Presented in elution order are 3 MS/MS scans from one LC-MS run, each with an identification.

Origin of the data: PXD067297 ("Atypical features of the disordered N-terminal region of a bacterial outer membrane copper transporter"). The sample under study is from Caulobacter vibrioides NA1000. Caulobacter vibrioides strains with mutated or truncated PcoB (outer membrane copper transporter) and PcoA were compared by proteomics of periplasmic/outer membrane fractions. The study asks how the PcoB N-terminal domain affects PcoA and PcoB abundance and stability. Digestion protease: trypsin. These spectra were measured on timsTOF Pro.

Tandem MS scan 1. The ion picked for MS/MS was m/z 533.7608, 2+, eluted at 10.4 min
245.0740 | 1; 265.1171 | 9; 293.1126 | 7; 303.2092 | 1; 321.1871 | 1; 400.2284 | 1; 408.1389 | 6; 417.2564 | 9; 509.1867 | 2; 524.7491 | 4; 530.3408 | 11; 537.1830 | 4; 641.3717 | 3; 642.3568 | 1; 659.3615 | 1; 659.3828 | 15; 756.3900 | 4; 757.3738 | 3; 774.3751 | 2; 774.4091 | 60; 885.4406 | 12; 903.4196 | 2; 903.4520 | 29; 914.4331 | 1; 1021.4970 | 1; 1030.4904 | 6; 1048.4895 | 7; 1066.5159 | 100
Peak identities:
mz,ion
417.2564,y3 +NKR
530.3408,y4 +I
659.3828,y5 +E
774.4091,y6 +D
903.4520,y7 +E
293.1126,b2 +YE
408.1389,b3 +D
537.1830,b4 +E
400.2284,y3-NH3
641.3717,y5-H2O
642.3568,y5-NH3
321.1871,y5-H2O 2+
885.4406,y7-H2O
265.1171,a2
509.1867,a4
1066.5159,prec
Best match: YEDEINKR
ID confidence: 99%
Calculated mass: 1065.5091 Da | Backbone bonds with an ion: 5 of 7 | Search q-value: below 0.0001 | Neutral mass: 1065.507 Da | Order not shown by the fragments: N6-R8

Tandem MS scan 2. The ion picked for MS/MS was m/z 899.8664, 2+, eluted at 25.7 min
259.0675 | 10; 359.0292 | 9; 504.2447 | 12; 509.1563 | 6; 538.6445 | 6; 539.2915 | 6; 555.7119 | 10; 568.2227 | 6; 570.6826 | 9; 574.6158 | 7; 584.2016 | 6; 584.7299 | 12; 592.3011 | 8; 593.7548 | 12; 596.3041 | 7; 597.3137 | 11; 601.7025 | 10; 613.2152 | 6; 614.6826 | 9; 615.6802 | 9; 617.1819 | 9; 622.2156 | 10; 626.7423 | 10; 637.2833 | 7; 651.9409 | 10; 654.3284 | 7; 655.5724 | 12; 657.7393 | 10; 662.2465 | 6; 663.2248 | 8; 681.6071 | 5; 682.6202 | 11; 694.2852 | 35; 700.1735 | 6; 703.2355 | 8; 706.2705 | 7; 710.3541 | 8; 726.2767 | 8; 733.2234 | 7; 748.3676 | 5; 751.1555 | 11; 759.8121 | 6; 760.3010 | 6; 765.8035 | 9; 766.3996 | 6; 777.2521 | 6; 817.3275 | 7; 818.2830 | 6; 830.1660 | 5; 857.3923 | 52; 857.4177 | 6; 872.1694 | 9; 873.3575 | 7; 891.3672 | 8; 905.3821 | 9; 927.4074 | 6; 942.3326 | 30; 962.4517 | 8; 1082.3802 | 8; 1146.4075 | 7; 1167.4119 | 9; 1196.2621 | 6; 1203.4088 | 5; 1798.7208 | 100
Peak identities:
mz,ion
584.2016,y5
942.3326,y9
1146.4075,y11 +GM(ox)
1203.4088,y12 +G
539.2915,b7
596.3041,b8 +G
710.3541,b10 +GG
857.3923,b11 +M(ox)
694.2852,b17 2+
759.8121,b18 2+ +M
817.3275,b19 2+ +D
891.3672,prec-NH3 2+
1798.7208,prec
Best match: KGGGAPAGGGM(ox)PGGM(ox)GDMDF
ID confidence: 85%
Calculated mass: 1797.7120 Da | Backbone bonds with an ion: 9 of 19 | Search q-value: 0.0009 | Source protein: Chaperonin GroEL (groEL, B8H163) | Neutral mass: 1797.718 Da | Order not shown by the fragments: K1-A7, P12-M15, G16-D17

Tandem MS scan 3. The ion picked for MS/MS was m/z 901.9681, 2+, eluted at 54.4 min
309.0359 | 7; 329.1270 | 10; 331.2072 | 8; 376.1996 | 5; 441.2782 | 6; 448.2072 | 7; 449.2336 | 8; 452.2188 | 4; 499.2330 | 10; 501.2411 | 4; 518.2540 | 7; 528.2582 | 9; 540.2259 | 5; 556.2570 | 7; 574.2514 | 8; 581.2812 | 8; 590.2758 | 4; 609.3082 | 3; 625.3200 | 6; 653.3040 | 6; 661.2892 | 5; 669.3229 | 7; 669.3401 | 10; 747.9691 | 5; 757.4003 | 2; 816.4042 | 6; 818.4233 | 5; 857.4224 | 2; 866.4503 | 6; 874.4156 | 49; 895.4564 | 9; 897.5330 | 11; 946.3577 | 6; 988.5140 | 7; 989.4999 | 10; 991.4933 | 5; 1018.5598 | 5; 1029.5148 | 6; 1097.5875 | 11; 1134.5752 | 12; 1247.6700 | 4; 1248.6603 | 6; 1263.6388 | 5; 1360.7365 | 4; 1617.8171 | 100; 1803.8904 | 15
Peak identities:
mz,ion
331.2072,y3 +VGR
874.4156,y8
1134.5752,y10 +FI
1247.6700,y11 +I
1360.7365,y12 +I
1617.8171,y14 +PC(cam)
556.2570,b5
669.3401,b6 +I
816.4042,b7 +F
528.2582,a5
329.1270,int. APC(cam)
Best match: NAPC(cam)IIFIDEIDAVGR
ID confidence: 90%
Calculated mass: 1801.9033 Da | Backbone bonds with an ion: 7 of 15 | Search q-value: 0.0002 | Source protein: ATP-dependent zinc metalloprotease FtsH (ftsH, B8H444) | Neutral mass: 1801.922 Da | Order not shown by the fragments: N1-A2, P3-C4, D9-A13, V14-R16